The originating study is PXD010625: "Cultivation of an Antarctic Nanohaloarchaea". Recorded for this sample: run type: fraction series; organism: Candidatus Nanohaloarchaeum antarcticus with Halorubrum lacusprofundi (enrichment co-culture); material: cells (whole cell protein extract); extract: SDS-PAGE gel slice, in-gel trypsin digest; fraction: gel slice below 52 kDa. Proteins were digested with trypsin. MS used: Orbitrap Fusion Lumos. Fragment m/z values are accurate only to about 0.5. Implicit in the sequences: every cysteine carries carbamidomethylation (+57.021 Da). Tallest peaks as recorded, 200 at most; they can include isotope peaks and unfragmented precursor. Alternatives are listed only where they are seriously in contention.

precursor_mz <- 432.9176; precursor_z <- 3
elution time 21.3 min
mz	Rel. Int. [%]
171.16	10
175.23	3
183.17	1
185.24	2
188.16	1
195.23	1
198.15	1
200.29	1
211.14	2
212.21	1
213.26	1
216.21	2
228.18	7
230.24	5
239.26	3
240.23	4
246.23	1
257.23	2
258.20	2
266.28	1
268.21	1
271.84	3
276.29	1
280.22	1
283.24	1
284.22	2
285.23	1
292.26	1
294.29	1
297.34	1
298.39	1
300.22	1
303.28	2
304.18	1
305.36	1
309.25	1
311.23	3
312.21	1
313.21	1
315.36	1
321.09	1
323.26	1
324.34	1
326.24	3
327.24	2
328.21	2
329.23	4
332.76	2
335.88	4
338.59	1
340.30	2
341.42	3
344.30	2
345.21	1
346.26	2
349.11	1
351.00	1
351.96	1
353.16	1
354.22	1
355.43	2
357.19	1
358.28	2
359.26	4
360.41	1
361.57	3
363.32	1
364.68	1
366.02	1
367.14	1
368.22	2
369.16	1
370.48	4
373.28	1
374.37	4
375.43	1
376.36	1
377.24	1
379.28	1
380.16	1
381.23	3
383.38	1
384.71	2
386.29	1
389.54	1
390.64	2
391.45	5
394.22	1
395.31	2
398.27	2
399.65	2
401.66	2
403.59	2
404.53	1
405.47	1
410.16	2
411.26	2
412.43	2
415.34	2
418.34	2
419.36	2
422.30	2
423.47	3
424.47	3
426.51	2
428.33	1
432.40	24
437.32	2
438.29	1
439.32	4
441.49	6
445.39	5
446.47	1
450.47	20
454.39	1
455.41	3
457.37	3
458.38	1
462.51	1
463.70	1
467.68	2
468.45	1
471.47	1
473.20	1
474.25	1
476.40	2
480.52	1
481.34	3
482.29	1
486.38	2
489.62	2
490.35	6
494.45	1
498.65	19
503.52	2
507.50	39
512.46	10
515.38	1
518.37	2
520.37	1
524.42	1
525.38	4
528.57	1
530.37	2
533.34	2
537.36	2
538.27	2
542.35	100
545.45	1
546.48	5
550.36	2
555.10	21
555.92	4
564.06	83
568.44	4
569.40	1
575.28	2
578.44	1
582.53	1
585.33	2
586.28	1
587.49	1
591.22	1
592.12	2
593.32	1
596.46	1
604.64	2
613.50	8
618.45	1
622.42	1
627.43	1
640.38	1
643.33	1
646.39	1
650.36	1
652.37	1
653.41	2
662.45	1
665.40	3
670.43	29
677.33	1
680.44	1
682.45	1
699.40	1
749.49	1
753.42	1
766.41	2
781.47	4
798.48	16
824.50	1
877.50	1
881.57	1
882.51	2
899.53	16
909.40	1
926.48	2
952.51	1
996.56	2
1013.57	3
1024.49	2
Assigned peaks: 171.16 -> b2; 175.23 -> y1; 335.88 -> y6^2+; 374.37 -> y3; 375.43 -> y3 isotope; 381.23 -> b4-17; 398.27 -> b4; 445.39 -> y4; 446.47 -> y4 isotope; 450.47 -> y8^2+; 481.34 -> b5-18; 482.29 -> b5-18 isotope; 498.65 -> y9-18^2+ or y9-17^2+; 507.50 -> y9^2+; 542.35 -> y5; 555.10 -> y10-18^2+; 564.06 -> y10^2+; 613.50 -> y11^2+; 670.43 -> y6; 798.48 -> y7; 899.53 -> y8; 1013.57 -> y9
Peptide: AVLNTQKPAAQR (99%)
Elemental formula: C55H97N19O17 | Calculated mass: 1295.7310 Da | Precursor neutral mass: 1295.731 Da